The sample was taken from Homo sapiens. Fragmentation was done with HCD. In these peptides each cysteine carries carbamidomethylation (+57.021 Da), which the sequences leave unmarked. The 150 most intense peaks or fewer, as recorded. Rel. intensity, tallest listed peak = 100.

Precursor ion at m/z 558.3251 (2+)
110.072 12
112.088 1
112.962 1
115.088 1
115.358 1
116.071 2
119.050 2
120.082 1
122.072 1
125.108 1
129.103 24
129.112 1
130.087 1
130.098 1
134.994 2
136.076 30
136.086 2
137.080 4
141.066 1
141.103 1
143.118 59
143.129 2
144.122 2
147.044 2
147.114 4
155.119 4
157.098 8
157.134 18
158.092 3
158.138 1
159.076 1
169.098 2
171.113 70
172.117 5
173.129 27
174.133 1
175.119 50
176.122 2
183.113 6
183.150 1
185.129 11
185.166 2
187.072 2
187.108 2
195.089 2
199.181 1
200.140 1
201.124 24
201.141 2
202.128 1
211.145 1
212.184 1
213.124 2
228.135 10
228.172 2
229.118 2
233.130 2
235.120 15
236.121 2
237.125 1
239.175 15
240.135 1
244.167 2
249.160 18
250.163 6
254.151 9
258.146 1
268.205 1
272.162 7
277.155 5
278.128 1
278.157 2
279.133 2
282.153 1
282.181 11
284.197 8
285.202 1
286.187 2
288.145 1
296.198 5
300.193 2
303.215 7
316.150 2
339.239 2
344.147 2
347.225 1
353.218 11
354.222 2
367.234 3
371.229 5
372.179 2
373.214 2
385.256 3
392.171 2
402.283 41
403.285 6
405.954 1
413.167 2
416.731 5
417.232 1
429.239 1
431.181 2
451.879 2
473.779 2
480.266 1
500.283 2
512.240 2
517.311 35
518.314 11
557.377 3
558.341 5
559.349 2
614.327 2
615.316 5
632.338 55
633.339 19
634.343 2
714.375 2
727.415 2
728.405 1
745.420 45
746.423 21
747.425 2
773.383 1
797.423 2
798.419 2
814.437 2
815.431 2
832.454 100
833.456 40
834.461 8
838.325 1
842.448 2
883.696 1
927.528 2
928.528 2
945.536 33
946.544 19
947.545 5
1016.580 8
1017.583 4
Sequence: VALSLDDVKR - 0.99
Mods: none
Molecular formula: C48H86N14O16
Intensity explained: 75%
Bond coverage: 9 of 9
Organism: Homo sapiens
Measured neutral mass: 1114.636 Da
Order not shown by the fragments: none
Peak annotations: 175.119 y1 +R | 303.215 y2 +K | 402.283 y3 +V | 517.311 y4 +D | 632.338 y5 +D | 745.420 y6 +L | 373.214 y6++ | 832.454 y7 +S | 416.731 y7++ | 945.536 y8 +L | 1016.580 y9 +A | 171.113 b2 +VA | 284.197 b3 +L | 371.229 b4 +S | 714.375 b7 +LDD | 158.092 y1-NH3 | 285.202 y2-H2O | 286.187 y2-NH3 | 385.256 y3-NH3 | 500.283 y4-NH3 | 614.327 y5-H2O | 615.316 y5-NH3 | 727.415 y6-H2O | 814.437 y7-H2O | 927.528 y8-H2O | 353.218 b4-H2O | 143.118 a2 | 157.134 int. AL-CO | 173.129 int. LS-CO | 183.113 int. LS-H2O | 185.129 int. AL | 201.124 int. LS | 228.172 int. VK | 229.118 int. LD | 254.151 int. ALS-H2O | 272.162 int. ALS | 316.150 int. SLD | 344.147 int. LDD | 429.239 int. LSLD | 431.181 int. SLDD | 112.088 R-NH3 immonium | 144.122 a2 13C | 158.138 int. AL-CO 13C | 172.117 b2 13C | 174.133 int. LS-CO 13C | 176.122 y1 13C | 202.128 int. LS 13C | 354.222 b4-H2O 13C | 403.285 y3 13C | 417.232 y7++ 13C | 518.314 y4 13C | 633.339 y5 13C | 634.343 y5 13C2 | 746.423 y6 13C | 747.425 y6 13C2 | 833.456 y7 13C | 834.461 y7 13C2 | 928.528 y8-H2O 13C | 946.544 y8 13C | 947.545 y8 13C2 | 1017.583 y9 13C